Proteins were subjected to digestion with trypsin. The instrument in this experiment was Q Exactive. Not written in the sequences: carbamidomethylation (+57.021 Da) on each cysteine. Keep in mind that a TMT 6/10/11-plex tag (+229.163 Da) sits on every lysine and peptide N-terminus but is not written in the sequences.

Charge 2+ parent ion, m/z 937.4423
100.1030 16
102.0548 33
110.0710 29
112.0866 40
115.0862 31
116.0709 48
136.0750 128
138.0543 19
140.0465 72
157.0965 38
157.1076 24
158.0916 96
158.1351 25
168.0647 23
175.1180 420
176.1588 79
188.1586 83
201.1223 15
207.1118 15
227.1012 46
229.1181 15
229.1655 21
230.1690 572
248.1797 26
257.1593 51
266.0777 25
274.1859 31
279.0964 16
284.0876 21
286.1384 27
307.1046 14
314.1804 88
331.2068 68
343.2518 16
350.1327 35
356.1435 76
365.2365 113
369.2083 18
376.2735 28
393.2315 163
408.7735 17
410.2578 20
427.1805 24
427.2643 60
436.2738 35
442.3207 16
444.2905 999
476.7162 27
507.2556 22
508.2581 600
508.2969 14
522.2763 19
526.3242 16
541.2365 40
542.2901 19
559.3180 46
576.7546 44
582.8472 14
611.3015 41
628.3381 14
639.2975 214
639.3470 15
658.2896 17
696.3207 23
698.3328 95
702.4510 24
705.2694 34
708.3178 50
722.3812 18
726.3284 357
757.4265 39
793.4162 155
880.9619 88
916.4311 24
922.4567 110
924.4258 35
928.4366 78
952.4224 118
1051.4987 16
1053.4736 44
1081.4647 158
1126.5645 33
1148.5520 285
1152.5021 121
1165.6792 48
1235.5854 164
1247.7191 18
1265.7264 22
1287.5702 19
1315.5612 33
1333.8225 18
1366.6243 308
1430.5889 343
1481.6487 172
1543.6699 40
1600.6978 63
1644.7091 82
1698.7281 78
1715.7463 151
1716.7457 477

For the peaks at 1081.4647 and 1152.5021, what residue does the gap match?
Between the peaks lies a gap of 71.0374, matching alanine (A), for which the residue mass is 71.0371.

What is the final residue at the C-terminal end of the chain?
Arginine, i.e. R.

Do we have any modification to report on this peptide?
No, none to report.

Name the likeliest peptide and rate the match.
- YDMSPEEAYDLGVR, probability 0.99

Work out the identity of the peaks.
175.1180: y1
274.1859: y2
331.2068: y3
444.2905: y4
559.3180: y5
722.3812: y6
793.4162: y7
922.4567: y8
1051.4987: y9
1148.5520: y10
1235.5854: y11
1366.6243: y12
1481.6487: y13
393.2315: b1
508.2581: b2
639.2975: b3
726.3284: b4
952.4224: b6
1081.4647: b7
1152.5021: b8
1315.5612: b9
1430.5889: b10
1543.6699: b11
1600.6978: b12
157.1076: y1-H2O
158.0916: y1-NH3
257.1593: y2-NH3
314.1804: y3-NH3
427.2643: y4-NH3
542.2901: y5-NH3
708.3178: b4-H2O
365.2365: a1
611.3015: a3
698.3328: a4
924.4258: a6
1053.4736: a7
1287.5702: a9
928.4366: precursor-H2O++
157.0965: int(GV)
201.1223: int(DL-CO)
227.1012: int(PE)
229.1181: int(DL)
279.0964: int(YD)
286.1384: int(DLG)
350.1327: int(AYD)
356.1435: int(PEE)
427.1805: int(PEEA)
705.2694: int(PEEAYD)
102.0548: Imm-E
112.0866: Imm-R-NH3
136.0750: Imm-Y
230.1690: tag ion

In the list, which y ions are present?
y1, y2, y3, y4, y5, y6, y7, y8, y9, y10, y11, y12 and y13.

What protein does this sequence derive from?
Proteasome subunit beta (NEMVEDRAFT_v1g173323, A7SQV3), residues 219 to 232.

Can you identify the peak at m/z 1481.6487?
Identity of m/z 1481.6487: y13 - the last 13 residues (DMSPEEAYDLGVR), charge 1+.

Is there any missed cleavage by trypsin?
None present.